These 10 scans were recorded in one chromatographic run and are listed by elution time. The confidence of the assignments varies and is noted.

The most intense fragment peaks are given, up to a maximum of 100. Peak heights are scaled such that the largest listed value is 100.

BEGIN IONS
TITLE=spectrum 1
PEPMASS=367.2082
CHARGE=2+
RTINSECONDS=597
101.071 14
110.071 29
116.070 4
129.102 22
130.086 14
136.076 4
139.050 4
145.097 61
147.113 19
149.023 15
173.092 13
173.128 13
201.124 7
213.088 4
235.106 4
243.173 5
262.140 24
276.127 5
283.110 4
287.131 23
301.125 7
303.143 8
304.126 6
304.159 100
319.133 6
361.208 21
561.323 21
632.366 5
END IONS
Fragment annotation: [(147.113, "y1 +K"), (262.140, "y2 +D"), (361.208, "y3 +V"), (561.323, "y5 +TV"), (632.366, "y6 +A"), (173.092, "b2 +TA"), (129.102, "y1-H2O"), (130.086, "y1-NH3"), (145.097, "a2")]
Rank 1: TATVVDK (85%)
Source protein: Allergen Asp f 7 (AFUA_4G06670, O42799)

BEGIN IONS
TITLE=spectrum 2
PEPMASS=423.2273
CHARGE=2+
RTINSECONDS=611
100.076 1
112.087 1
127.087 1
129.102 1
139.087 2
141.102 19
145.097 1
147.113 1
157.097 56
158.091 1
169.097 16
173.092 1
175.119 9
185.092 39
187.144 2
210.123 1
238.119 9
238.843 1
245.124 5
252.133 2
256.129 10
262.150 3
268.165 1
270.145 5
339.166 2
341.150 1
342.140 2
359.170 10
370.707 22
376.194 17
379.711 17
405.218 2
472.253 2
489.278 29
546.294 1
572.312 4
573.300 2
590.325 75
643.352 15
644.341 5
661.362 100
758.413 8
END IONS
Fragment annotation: [(175.119, "y1 +R"), (262.150, "y2 +S"), (489.278, "y4 +VQ"), (590.325, "y5 +T"), (661.362, "y6 +A"), (758.413, "y7 +P"), (379.711, "y7 2+"), (185.092, "b2 +SP"), (256.129, "b3 +A"), (158.091, "y1-NH3"), (245.124, "y2-NH3"), (472.253, "y4-NH3"), (572.312, "y5-H2O"), (573.300, "y5-NH3"), (643.352, "y6-H2O"), (644.341, "y6-NH3"), (370.707, "y7-H2O 2+"), (238.119, "b3-H2O"), (339.166, "b4-H2O"), (157.097, "a2"), (141.102, "internal PA-CO"), (145.097, "internal AT-CO"), (169.097, "internal PA"), (173.092, "internal AT"), (252.133, "internal PAT-H2O"), (270.145, "internal PAT"), (112.087, "imm(R-NH3)")]
Rank 1: SPATVQSR (40%); or SPAVTQSR (30%)

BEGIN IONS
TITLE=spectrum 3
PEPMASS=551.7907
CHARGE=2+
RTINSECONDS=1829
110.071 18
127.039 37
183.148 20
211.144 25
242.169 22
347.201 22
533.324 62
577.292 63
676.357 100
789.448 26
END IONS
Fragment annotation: [(347.201, "y3 +ATR"), (577.292, "y5 +TE"), (676.357, "y6 +V"), (789.448, "y7 +L"), (183.148, "internal PL-CO"), (211.144, "internal PL")]
Rank 1: [Acetyl]-SSPLVTEATR (90%)
Source protein: Phosphotransferase (AFUA_6G02230, Q4WCS2)

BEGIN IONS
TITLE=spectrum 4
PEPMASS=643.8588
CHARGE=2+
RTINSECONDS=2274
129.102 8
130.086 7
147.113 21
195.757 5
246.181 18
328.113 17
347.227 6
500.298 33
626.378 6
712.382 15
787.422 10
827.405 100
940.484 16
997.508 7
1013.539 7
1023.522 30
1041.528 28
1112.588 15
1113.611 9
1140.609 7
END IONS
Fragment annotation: [(147.113, "y1 +K"), (246.181, "y2 +V"), (347.227, "y3 +T"), (940.484, "b9"), (1041.528, "b10 +T"), (1140.609, "b11 +V"), (129.102, "y1-H2O"), (130.086, "y1-NH3"), (500.298, "b5-H2O"), (1023.522, "b10-H2O"), (1013.539, "a10")]
Rank 1: KGGFKSSFTTVK (75%)

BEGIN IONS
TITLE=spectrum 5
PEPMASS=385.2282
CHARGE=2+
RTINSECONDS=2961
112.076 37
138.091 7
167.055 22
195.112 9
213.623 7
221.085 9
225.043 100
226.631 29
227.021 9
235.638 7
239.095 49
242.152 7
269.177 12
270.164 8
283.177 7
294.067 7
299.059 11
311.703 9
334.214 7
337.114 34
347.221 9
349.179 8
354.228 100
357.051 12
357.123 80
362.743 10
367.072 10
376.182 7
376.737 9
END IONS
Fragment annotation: no ion series assigned
Rank 1: unknown

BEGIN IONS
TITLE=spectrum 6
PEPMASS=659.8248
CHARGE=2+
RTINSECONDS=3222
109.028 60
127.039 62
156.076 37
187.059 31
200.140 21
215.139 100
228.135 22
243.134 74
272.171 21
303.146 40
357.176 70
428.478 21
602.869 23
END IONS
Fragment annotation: [(156.076, "y1 +H"), (303.146, "y2 +F"), (243.134, "b2 +IE"), (357.176, "b3 +N"), (215.139, "a2"), (200.140, "internal NI-CO"), (228.135, "internal NI")]
Rank 1: IENINGEFVFH (80%)

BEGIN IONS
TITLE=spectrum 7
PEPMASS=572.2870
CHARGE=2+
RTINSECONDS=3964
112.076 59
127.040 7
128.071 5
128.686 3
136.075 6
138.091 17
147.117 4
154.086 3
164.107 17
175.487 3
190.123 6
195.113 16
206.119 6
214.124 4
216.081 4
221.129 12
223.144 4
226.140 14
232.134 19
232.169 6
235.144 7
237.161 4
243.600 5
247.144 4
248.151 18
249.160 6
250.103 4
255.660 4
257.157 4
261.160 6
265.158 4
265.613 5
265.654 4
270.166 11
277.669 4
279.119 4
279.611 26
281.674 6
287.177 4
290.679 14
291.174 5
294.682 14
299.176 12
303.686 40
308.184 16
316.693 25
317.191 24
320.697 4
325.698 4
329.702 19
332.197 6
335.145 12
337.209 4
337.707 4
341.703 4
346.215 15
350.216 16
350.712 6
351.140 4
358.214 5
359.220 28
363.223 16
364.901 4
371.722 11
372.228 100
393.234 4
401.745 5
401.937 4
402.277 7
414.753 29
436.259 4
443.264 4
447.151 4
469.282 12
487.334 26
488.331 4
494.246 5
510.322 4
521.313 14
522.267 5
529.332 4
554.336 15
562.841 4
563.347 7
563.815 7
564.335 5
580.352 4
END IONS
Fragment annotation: no ion series assigned
Rank 1: unidentified

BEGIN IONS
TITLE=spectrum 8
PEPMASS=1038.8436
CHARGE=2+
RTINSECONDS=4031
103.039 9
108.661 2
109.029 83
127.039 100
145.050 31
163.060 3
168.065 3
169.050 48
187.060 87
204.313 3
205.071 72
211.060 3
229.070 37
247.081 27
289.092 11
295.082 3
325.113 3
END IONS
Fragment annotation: no ion series assigned
Rank 1: no reliable match

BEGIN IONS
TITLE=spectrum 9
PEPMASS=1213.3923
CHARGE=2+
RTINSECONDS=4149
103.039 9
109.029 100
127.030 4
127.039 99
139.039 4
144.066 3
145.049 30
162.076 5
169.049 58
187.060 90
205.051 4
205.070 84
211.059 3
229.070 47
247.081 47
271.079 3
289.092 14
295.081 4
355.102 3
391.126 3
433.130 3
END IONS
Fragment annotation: no ion series assigned
Rank 1: unknown

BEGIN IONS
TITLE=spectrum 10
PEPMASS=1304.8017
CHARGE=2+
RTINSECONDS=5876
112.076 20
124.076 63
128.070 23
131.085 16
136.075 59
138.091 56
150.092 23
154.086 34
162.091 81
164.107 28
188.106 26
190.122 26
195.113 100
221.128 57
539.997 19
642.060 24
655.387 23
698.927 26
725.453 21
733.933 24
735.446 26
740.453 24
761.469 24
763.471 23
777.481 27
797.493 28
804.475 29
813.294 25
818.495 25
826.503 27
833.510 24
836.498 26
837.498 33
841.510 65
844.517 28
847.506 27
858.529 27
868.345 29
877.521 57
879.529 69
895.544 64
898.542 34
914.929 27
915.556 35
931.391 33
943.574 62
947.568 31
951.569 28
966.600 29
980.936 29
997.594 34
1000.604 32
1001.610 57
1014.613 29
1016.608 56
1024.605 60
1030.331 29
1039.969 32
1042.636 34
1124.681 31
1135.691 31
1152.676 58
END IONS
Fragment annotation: no ion series assigned
Rank 1: unassigned

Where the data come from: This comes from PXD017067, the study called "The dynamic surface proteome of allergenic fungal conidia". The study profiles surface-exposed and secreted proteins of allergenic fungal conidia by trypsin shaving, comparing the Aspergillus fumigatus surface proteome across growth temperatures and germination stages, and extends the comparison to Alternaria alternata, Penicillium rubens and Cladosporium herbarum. Digestion enzyme: trypsin. Mass spectrometer: Q Exactive.